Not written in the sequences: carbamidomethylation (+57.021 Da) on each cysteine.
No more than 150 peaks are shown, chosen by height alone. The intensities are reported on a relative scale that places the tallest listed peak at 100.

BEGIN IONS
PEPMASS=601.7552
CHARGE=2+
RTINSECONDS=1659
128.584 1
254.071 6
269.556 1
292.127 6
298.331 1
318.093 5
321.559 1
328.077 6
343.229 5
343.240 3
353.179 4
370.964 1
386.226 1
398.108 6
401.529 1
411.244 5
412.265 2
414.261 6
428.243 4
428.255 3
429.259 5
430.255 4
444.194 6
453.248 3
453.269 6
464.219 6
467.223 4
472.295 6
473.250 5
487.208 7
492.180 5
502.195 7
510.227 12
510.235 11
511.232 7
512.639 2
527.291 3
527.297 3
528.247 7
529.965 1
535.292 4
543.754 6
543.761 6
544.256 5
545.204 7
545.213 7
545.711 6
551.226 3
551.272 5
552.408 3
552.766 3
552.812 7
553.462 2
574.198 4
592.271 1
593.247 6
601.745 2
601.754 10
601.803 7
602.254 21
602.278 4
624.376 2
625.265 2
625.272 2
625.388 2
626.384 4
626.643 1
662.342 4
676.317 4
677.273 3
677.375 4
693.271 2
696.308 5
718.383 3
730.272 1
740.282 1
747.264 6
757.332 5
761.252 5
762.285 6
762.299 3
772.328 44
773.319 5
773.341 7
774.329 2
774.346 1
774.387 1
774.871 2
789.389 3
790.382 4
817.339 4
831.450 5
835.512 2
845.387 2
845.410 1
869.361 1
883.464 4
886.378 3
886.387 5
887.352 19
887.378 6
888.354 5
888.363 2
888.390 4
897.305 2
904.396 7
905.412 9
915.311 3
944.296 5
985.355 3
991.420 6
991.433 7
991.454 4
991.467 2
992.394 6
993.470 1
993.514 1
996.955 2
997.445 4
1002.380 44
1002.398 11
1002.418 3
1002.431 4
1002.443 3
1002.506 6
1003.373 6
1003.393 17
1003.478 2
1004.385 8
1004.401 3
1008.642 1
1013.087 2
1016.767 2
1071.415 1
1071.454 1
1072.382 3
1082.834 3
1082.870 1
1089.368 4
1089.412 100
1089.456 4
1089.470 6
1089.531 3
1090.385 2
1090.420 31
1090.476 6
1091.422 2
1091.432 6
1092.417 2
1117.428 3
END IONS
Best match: LSDDFDS[Phospho]PVK
Probability correct: 99%
Alternative assignments: none close
PTMs: phosphorylation on S7; Explained intensity: 34%; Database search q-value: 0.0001; Source protein: Remodeling and spacing factor 1 (RSF1, Q96T23); Residues: 391-400; Organism: Homo sapiens; Neutral mass: 1201.496 Da; Residues whose order the peaks leave open: P8-K10
Ion assignments:
SDD internal: 318.093
y3+: 343.229
y4+: 510.235
y9++: 545.213
y9++ 13C: 545.711
precursor-H3PO4++: 552.766
precursor++: 601.754
y5+: 625.265
b6+: 693.271
b7-H3PO4+: 762.299
y6+: 772.328
y7+: 887.352
y7+ 13C: 888.354
y8-H3PO4+: 904.396
y8-NH3+: 985.355
y9-H3PO4+: 991.433
y8+: 1002.380
y9-H2O+: 1071.415
y9-NH3+: 1072.382
y9+: 1089.412

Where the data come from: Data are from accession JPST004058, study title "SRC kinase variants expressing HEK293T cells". Origin (species): Homo sapiens. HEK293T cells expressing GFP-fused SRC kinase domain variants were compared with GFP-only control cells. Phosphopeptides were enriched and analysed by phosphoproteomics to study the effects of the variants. Experimental condition: strain: HEK293T; material: cell lysate; extract: TiO2 phosphopeptide enrichment. Enzyme: trypsin.